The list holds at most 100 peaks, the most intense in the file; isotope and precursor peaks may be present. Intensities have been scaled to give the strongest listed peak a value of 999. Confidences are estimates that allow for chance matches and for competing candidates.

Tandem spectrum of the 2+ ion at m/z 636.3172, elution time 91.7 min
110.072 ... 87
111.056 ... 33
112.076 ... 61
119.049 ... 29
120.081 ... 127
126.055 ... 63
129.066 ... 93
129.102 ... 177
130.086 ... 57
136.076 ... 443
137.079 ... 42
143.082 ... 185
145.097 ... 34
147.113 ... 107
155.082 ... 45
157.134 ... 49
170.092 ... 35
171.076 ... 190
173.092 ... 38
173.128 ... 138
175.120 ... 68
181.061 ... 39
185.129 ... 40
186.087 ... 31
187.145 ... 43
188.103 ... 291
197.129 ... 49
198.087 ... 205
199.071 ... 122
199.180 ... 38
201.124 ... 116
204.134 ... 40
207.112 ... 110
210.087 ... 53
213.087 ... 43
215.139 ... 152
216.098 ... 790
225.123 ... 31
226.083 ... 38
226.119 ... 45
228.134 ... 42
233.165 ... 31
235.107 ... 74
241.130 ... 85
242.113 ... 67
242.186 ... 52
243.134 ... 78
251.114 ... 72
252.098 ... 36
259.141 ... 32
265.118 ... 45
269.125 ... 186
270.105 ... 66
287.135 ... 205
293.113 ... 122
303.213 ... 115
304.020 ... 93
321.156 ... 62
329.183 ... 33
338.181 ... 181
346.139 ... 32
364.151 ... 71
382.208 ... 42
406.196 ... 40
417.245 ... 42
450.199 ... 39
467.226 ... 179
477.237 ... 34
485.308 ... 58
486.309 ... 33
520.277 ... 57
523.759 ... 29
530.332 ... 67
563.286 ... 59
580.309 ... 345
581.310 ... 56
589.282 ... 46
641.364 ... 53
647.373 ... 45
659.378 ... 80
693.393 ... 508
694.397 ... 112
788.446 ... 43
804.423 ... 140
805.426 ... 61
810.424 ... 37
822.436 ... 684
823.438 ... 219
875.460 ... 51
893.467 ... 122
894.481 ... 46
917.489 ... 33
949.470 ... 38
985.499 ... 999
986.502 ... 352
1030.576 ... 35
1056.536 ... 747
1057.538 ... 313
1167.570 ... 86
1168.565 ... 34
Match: NTAYEILERY
Confidence in the match: 0.99
Runners-up: none
Monoisotopic mass: 1270.6194 Da; Precursor mass error: +0.4 ppm; Share of listed intensity explained: 69%; Bond coverage: 7 of 9; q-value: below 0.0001; From protein: Cyclic dehypoxanthine futalosine synthase (mqnC, A0AAI8ML93); Organism: Helicobacter cinaedi; Measured neutral mass: 1270.620 Da
Labelled peaks:
136.076,Imm-Y
137.079,Imm-Y isotope
145.097,internal TA-CO
155.082,internal TA-H2O
173.092,internal TA
188.103,a2
198.087,b2-H2O
199.071,b2-NH3
207.112,internal AY-CO
215.139,internal EI-CO
216.098,b2
225.123,internal EI-H2O
235.107,internal AY
243.134,internal EI
259.141,a3
265.118,internal YE-CO
269.125,b3-H2O
270.105,b3-NH3
287.135,b3
293.113,internal YE
321.156,y2-NH3
338.181,y2
346.139,internal AYE-H2O
364.151,internal AYE
406.196,internal YEI
450.199,b4
467.226,y3
477.237,internal AYEI
563.286,y4-NH3
580.309,y4
581.310,y4 isotope
693.393,y5
694.397,y5 isotope
804.423,y6-H2O
805.426,y6-H2O isotope
822.436,y6
823.438,y6 isotope
985.499,y7
986.502,y7 isotope
1056.536,y8
1057.538,y8 isotope

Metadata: Sample origin: Helicobacter cinaedi CCUG 18818 = ATCC BAA-847. Bacterial cells lysed in SDS/urea, reduced with DTT, alkylated with iodoacetamide, trypsin digested, StageTip desalted; nanoLC on 50 cm C18 column, Q Exactive HF-X DDA top-15 HCD; Mascot and X! Tandem search. The sample: strain: ATCC BAA-847. Peptides were generated by digestion with trypsin.